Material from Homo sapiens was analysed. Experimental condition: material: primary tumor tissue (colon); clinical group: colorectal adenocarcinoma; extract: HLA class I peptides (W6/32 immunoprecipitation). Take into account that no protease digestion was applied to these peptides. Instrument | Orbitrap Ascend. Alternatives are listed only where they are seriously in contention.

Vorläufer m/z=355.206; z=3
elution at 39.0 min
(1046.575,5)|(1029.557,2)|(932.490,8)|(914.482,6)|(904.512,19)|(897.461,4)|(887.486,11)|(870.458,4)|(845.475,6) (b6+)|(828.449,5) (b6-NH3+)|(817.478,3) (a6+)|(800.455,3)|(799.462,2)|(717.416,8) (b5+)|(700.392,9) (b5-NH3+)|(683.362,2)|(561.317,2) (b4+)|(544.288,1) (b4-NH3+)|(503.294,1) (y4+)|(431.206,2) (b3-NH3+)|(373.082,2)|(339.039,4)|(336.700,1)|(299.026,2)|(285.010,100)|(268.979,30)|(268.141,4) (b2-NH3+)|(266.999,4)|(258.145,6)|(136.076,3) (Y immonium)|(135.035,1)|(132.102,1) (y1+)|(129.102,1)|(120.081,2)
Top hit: QRYLRQSL, very strong
PTMs: none | Share of listed intensity explained: 17% | Cleavages seen: 4 of 7 | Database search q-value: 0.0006 | Organism: Homo sapiens